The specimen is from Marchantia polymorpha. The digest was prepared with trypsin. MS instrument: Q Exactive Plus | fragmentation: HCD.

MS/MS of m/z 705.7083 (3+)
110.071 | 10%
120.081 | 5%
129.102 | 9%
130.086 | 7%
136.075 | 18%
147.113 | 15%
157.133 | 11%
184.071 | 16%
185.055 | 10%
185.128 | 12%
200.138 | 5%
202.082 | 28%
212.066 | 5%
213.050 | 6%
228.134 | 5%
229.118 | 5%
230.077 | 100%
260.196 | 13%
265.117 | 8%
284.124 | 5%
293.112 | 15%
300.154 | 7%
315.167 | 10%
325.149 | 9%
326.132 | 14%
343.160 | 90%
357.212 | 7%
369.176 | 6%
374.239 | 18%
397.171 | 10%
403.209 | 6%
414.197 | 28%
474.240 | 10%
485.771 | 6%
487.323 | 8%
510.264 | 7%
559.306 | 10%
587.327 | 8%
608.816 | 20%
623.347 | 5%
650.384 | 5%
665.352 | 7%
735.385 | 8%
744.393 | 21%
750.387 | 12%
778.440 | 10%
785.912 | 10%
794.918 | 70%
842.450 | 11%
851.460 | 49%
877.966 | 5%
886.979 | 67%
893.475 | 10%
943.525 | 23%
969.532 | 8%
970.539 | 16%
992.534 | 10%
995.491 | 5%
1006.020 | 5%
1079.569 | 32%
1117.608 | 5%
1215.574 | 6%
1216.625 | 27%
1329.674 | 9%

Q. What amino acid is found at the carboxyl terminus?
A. K = lysine.

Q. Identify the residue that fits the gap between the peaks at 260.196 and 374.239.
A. The gap is 114.043, which matches asparagine (N), residue mass 114.043.

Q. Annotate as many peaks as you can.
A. 147.113 y1, 260.196 y2, 374.239 y3, 487.323 y4, 650.384 y5, 778.440 y6, 893.475 y7, 992.534 y8, 1079.569 y9, 1216.625 y10, 608.816 y10++, 744.393 y13++, 794.918 y14++, 851.460 y15++, 886.979 y16++, 943.525 y17++, 230.077 b2, 343.160 b3, 414.197 b4, 129.102 y1-H2O, 130.086 y1-NH3, 357.212 y3-NH3, 735.385 y13-H2O++, 785.912 y14-H2O++, 842.450 y15-H2O++, 877.966 y16-H2O++, 212.066 b2-H2O, 213.050 b2-NH3, 325.149 b3-H2O, 326.132 b3-NH3, 397.171 b4-NH3, 202.082 a2, 315.167 a3, 157.133 int LA-CO, 185.128 int LA, 200.138 int LN-CO, 228.134 int LN, 229.118 int DL, 300.154 int DLA, 110.071 immonium H, 136.075 immonium Y

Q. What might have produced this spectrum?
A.
1. NDLAITGTLHSVDQYLNIK, 99%

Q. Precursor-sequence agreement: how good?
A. The deviation from the calculated m/z of 705.7075 is +1.1 ppm.

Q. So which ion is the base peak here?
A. The ion at m/z 230.077 is b2, corresponding to the first 2 residues (ND), charge 1+.

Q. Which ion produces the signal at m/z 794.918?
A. The peak at m/z 794.918 comes from y14++, that is, the last 14 residues (TGTLHSVDQYLNIK), charge 2+.